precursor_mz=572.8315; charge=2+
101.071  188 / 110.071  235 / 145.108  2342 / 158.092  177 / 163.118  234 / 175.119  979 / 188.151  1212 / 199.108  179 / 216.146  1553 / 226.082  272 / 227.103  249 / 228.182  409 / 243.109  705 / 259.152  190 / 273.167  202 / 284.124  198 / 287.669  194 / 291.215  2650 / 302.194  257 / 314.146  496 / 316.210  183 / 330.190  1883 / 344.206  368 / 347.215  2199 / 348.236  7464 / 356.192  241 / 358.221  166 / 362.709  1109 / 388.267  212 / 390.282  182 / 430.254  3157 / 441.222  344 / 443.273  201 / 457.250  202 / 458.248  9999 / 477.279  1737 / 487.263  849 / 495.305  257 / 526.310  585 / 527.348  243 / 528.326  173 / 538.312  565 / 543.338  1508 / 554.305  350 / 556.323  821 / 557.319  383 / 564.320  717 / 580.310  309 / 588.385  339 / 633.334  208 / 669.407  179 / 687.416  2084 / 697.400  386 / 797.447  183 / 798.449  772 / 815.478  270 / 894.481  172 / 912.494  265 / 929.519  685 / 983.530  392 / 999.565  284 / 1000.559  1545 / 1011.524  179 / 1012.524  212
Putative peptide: [iTRAQ4plex]-ANQLPEGK[iTRAQ4plex]
Probability correct: 99%
Mass error: -0.6 ppm | Intensity explained: 71% | Bond coverage: 7 of 7 | Protein match: Prominin-1 (Prom1, O54990) | Residues: 660-667 | Neutral mass: 1143.648 Da
Explained peaks: 101.071 (immonium Q), 145.108 (tag ion), 188.151 (a1), 199.108 (int(PE-CO)), 216.146 (b1), 227.103 (int(PE)), 243.109 (int(NQ)), 284.124 (int(PEG)), 287.669 (y4++), 291.215 (y1), 302.194 (a2), 330.190 (b2), 348.236 (y2), 356.192 (int(NQL)), 430.254 (a3), 441.222 (b3-NH3), 458.248 (b3), 477.279 (y3), 554.305 (b4-NH3), 556.323 (y4-H2O), 564.320 (precursor-NH3++), 669.407 (y5-H2O), 687.416 (y5), 798.449 (y6-NH3), 815.478 (y6), 912.494 (y7-NH3), 929.519 (y7)

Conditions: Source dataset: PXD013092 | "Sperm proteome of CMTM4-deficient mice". Sample from Mus musculus. Protein digestion was performed with trypsin. The data come from Q Exactive.